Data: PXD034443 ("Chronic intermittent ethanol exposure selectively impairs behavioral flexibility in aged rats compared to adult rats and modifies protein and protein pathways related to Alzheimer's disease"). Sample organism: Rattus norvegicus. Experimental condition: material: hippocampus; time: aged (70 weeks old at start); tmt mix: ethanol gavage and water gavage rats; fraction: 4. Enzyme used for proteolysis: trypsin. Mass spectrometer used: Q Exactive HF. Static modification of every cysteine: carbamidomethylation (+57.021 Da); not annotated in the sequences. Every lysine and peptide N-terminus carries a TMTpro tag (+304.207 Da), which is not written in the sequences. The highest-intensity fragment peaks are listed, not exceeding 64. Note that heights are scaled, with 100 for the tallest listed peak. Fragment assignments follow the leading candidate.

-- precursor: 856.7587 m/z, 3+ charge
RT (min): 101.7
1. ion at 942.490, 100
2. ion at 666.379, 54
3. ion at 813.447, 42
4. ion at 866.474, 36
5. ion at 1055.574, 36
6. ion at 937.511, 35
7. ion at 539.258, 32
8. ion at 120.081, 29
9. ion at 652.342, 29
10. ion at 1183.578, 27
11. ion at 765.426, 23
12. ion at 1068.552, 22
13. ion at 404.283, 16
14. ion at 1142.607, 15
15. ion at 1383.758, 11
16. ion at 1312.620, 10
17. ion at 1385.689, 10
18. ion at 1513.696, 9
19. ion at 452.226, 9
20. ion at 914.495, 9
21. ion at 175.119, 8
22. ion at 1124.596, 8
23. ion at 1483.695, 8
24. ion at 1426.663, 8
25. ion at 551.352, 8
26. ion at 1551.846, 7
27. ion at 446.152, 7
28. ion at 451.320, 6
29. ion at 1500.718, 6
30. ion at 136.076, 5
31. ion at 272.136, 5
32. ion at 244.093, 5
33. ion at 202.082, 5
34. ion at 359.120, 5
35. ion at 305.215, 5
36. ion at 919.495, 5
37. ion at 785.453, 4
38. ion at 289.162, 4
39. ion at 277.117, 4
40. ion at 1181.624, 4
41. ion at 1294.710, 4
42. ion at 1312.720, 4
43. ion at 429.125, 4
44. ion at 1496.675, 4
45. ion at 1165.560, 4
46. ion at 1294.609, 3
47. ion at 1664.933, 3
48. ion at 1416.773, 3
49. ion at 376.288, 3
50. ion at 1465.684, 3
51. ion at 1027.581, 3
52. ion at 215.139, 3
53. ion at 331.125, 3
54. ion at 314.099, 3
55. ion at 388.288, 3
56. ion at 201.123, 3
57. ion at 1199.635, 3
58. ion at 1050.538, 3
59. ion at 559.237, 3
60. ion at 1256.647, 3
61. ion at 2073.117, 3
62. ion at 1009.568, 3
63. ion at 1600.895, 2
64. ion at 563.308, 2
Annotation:
120.081  imm. F
136.076  imm. Y
175.119  y1
201.123  LS internal
202.082  SN internal
215.139  TL internal
244.093  NE internal
272.136  y2-NH3
277.117  FE internal
289.162  y2
305.215  intact tag
331.125  SNE internal
359.120  NED internal
376.288  a1
404.283  b1
446.152  SNED internal
452.226  y3
539.258  y4
551.352  b2
652.342  y5
666.379  b3
765.426  y6
785.453  a4
813.447  b4
866.474  y7
914.495  a5
919.495  y8-H2O
937.511  y8
942.490  b5
1027.581  a6
1050.538  y9-H2O
1055.574  b6
1068.552  y9
1124.596  b7-H2O
1142.607  b7
1165.560  y10-H2O
1183.578  y10
1256.647  b8
1294.609  y11-H2O
1312.620  y11
1385.689  b9
1426.663  y12
1483.695  b10-NH3
1496.675  y13-NH3
1500.718  b10
1513.696  y13
Top candidate: VFDFELSNEDMATLLSYNR
Estimated confidence: very high, 99%
PTMs: only the fixed ones
Chemical formula: C108[13C]7H175N25[15N]2O37S
Precursor mass error: +0.2 ppm
Backbone bonds with an ion: 18 of 18
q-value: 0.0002
Measured neutral mass: 2567.254 Da
Residues the ladder does not order: none